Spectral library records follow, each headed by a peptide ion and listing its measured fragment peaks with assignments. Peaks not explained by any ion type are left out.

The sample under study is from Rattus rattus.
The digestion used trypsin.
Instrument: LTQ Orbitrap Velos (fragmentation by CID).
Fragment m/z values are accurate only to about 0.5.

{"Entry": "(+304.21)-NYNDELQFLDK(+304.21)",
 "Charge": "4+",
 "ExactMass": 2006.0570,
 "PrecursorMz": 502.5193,
 "mz": [566.3,664.9,591.3,451.4,419.4,527.3,469.0,656.8,414.0,582.4,340.3,567.3,534.5,283.9,470.7,598.9,583.3,452.4,420.4,548.3],
 "int": [999,925,297,254,251,226,225,224,223,198,180,162,148,142,87,77,43,36,36,33],
 "annotation": ["y2","b8 2+","b7 2+","y1","b1","b6 2+","y5-H2O 2+","y8 2+","y4 2+","b2","y3 2+","y2 isotope","y6 2+","y2 2+","b5 2+","y7 2+","b2 isotope","y1 isotope","b1 isotope","y2-H2O"]}
Confidence: very high

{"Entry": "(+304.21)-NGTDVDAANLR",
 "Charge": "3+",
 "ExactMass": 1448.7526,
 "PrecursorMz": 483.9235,
 "mz": [659.2,396.4,692.1,444.9,453.8,402.3,544.2,524.8,489.4,660.2,330.3,693.1,638.3,288.3,791.2,379.6,403.3,516.3,577.2,437.5,456.2,675.1,545.2,175.1,448.1,419.3,674.2,642.2,641.2,272.5,758.2],
 "int": [999,897,811,695,667,597,479,464,265,245,184,177,167,161,148,145,137,119,115,115,113,111,104,103,84,77,77,76,68,61,53],
 "annotation": ["y6","b5 2+","b4","b6-H2O 2+","b6 2+","y3","y5","b8 2+","b7 2+","y6 isotope","y6 2+","b4 isotope","b10 2+","y2","b5","y7 2+","y3 isotope","y10 2+","b3","y8 2+","y4-NH3","b4-NH3","y5 isotope","y1","a2","b1","b4-H2O","y6-NH3","y6-H2O","y5 2+","y7"]}
Confidence: very high